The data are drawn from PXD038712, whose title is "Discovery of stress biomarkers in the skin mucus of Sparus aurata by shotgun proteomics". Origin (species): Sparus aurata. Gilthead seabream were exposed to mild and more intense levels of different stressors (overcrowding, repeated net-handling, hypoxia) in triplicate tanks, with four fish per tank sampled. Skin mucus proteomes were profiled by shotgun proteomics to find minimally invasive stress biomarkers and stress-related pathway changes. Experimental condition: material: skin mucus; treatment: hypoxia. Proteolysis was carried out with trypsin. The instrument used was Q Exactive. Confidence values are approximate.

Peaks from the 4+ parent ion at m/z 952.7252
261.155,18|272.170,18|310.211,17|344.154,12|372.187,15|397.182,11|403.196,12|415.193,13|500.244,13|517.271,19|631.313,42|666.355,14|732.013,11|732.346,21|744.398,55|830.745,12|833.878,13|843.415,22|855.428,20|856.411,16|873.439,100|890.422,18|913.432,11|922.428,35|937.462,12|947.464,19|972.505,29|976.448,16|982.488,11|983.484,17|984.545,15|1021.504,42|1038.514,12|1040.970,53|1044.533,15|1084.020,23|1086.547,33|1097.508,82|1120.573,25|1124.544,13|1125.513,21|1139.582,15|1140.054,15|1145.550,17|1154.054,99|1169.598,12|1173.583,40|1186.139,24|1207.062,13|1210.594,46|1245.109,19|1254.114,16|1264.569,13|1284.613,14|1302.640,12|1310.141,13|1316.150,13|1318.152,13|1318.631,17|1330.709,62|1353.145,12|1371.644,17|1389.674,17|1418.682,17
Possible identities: {"AGNTALYWGC[+57.0215]HGGHRDVVELLLSQSNVELNQQNK": "90%"}
Chemical formula: C163H255N51O53S
Theoretical neutral mass: 3806.8547 Da
Precursor mass error: +4.5 ppm
Backbone bonds with an ion: 16 of 33
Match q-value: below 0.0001
From protein: Osteoclast-stimulating factor 1 (OSTF1, A0A671UW34)
Protein positions: 105-138
Order not shown by the fragments: A1-T4, L6-V18, N33-K34
Assignments:
y2: 261.155
b4: 344.154
y3-NH3: 372.187
b5-H2O: 397.182
b5: 415.193
y4-NH3: 500.244
y4: 517.271
y5: 631.313
b20+++: 732.013
b20+++ iso1: 732.346
y6: 744.398
y7-H2O: 855.428
y7-NH3: 856.411
y7: 873.439
y8: 972.505
b18++: 976.448
b19++: 1040.970
y9: 1086.547
b20++: 1097.508
b21-NH3++: 1145.550
b21++: 1154.054
y10: 1173.583
b22++: 1210.594
b23-H2O++: 1245.109
b23++: 1254.114
y11-NH3: 1284.613
b24++: 1318.152
b25-NH3++: 1353.145
y12-NH3: 1371.644
b26++: 1418.682